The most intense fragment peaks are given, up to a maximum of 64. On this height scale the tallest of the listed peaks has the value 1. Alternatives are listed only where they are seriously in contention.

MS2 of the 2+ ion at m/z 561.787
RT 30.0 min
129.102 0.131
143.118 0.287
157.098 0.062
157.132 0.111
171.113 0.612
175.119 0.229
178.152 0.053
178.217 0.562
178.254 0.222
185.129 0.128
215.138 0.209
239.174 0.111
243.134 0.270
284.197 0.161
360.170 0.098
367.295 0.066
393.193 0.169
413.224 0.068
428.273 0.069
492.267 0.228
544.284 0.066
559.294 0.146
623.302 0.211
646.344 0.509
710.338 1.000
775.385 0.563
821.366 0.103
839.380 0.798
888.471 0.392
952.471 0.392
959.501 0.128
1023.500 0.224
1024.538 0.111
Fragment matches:
143.12 → a2
157.13 → int AL-CO
171.11 → b2
175.12 → y1
185.13 → int AL
215.14 → int LE-CO
243.13 → int LE
284.20 → b3
393.19 → y3
492.27 → y4
623.30 → y5
710.34 → y6
821.37 → y7-H2O
839.38 → y7
952.47 → y8
959.50 → y9-CH4SO
1023.50 → y9
Call: VALESMVM(+15.99)AR (confidence 0.98)
Modifications: oxidation on M8
Theoretical neutral mass: 1121.5573 Da
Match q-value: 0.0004
Observed mass: 1121.559 Da
Order taken from the database: M8-A9

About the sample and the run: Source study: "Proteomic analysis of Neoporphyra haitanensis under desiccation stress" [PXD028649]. Sample organism: Pyropia haitanensis. The sample was digested using trypsin. Instrument: Orbitrap Fusion Lumos, HCD.